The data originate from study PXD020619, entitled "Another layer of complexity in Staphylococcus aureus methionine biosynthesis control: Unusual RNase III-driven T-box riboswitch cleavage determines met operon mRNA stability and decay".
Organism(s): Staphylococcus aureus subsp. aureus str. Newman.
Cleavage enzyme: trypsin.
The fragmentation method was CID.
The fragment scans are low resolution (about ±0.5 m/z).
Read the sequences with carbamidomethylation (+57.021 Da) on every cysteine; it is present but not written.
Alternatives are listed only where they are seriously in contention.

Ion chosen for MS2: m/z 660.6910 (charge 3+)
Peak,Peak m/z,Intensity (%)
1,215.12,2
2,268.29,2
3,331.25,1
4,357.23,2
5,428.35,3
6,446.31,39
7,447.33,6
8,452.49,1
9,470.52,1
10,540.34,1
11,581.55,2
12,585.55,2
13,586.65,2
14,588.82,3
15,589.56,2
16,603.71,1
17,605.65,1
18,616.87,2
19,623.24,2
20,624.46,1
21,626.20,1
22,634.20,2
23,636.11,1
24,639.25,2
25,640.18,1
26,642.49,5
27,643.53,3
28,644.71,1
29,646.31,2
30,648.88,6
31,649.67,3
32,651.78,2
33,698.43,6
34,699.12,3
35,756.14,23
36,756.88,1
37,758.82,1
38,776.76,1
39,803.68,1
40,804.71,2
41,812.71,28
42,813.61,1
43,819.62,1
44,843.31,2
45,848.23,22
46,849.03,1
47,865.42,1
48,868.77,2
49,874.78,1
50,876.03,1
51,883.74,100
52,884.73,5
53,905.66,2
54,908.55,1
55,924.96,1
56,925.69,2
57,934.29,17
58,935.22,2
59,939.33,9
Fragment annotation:
m/z 698.43: y12++
m/z 756.14: y13++ +D
m/z 812.71: y14++ +L
m/z 848.23: y15++ +A
m/z 883.74: y16++ +A
m/z 934.29: y17++ +T
m/z 623.24: y17+++
m/z 642.49: b7
m/z 643.53: b7 13C
Possible identities: {"ITAALDGDQFEITNVTK[Label:13C(6)15N(2)]K[Label:13C(6)15N(2)]": "secure"}
Chemical formula: C74[13C]12H142N18[15N]4O30 | Precursor error: -1.7 ppm | Explained intensity: 61% | Cleavages seen: 7 of 17 | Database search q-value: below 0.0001 | Organism: Staphylococcus aureus | Observed mass: 1979.051 Da | Residues the ladder does not order: D8-K18